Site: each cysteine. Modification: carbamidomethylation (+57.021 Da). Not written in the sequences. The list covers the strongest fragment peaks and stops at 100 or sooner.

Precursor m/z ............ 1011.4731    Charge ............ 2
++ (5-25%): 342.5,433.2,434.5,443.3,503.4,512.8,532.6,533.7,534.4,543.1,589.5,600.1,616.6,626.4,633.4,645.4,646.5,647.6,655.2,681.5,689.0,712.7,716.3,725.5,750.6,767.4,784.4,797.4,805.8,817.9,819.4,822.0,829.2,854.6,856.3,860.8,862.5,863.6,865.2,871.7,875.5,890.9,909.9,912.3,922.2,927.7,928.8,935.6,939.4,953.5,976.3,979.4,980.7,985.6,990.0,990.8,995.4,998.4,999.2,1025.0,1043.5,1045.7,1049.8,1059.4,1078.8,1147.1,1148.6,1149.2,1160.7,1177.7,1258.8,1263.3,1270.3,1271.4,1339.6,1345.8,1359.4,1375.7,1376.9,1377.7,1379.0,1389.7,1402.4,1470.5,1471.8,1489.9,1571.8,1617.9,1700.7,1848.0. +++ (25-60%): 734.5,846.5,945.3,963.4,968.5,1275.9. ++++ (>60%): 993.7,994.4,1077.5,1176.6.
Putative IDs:
* LDEFQNVVNTQSLEDDR - 99%
Modifications: none
Elemental formula: C84H132N24O34
Calculated mass: 2020.9338 Da
Mass error: -1.1 ppm
Explained intensity: 33%
Bond coverage: 11 of 16
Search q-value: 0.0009
Taxon: Saccharomyces cerevisiae
Neutral mass: 2020.932 Da
Annotation:
534.4  y4
647.6  y5
734.5  y6
862.5  y7
963.4  y8
1077.5  y9
1176.6  y10
1275.9  y11
1389.7  y12
633.4  b5
846.5  b7
1160.7  b10
1375.7  b12
1617.9  b14
1848.0  b16
716.3  y6-H2O
750.6  y13-H2O++
1471.8  b13-NH3
863.6  y7 M+1
1177.7  y10 M+1

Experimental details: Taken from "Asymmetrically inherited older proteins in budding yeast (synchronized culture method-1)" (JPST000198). The sample was obtained from Saccharomyces cerevisiae. The sample: material: daughter cells; treatment: alpha-factor synchronization; time: one cell cycle after G1 release; fraction: fraction 1. Proteins were digested with trypsin. These spectra were measured on LTQ Orbitrap. Fragment tolerance: 0.5 m/z.